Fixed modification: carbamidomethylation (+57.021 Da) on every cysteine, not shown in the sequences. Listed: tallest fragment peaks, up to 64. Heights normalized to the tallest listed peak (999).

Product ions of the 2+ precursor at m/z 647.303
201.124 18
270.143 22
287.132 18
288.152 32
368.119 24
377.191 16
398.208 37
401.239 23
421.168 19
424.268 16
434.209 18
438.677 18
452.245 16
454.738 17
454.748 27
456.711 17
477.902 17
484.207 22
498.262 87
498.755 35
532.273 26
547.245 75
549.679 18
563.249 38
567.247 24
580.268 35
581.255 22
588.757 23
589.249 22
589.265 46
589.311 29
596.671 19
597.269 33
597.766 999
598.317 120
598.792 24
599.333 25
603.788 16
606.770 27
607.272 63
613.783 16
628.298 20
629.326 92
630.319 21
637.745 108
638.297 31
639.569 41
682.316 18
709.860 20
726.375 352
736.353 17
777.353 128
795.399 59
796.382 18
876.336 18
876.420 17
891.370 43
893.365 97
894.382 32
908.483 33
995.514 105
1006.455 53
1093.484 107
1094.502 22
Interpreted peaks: y5 726.375, y6 893.365, y7 1006.455, y8 1093.484, y8++ 547.245, y9++ 603.788, b2 201.124, b4 401.239, y6-H3PO4 795.399, y6-NH3 876.336, y6-NH3++ 438.677, y7-H3PO4 908.483, y7-H3PO4++ 454.738, y8-H3PO4 995.514, y8-H3PO4++ 498.262, b3-H2O 270.143, precursor-H3PO4++ 598.317, precursor-H2O++ 638.297
Plausible peptides:
- SLSIS(ph)RNKT(ph)K, 99%
PTMs: phosphorylation on S5 and phosphorylation on T9
Share of listed intensity explained: 34%
Protein: Zinc finger protein 518B (ZNF518B, Q9C0D4)
Neutral mass: 1292.591 Da
Order not shown by the fragments: R6-K10

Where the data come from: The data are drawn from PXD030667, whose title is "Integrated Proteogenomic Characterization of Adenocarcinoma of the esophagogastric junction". Sample: Homo sapiens. The digesting enzyme was trypsin. Recorded on autoflex.